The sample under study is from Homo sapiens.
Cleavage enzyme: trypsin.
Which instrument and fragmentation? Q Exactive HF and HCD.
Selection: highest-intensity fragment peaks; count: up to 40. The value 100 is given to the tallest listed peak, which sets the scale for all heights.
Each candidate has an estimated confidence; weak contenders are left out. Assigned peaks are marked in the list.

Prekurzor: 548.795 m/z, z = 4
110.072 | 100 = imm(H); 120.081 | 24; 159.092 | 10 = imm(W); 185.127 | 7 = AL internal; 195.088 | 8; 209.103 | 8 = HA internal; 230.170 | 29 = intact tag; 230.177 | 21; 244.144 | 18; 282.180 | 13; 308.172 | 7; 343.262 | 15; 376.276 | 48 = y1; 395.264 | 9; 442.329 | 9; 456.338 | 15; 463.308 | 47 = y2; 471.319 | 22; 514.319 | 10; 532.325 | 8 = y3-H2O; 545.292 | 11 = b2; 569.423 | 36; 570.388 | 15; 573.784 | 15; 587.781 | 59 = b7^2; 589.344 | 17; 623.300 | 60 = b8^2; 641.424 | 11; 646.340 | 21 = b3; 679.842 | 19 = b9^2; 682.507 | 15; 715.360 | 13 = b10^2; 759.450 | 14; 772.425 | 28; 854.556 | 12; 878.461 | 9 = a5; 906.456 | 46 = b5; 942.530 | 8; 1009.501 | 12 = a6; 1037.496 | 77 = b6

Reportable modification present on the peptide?
Yes, report a TMT 6/10/11-plex tag on the N-terminus and a TMT 6/10/11-plex tag on K16.

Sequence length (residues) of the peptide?
16 amino acid residues.

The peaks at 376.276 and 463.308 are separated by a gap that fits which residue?
Between the peaks lies a gap of 87.032, matching serine (S), for which the residue mass is 87.032.

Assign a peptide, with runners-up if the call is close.
  (+229.16)-WETPYMHALAAAASSK(+229.16) 99%

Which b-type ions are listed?
b2, b3, b5, b6, b7, b8, b9 and b10.

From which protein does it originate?
Guanidinoacetate N-methyltransferase (GAMT, Q14353), residues 45 to 60.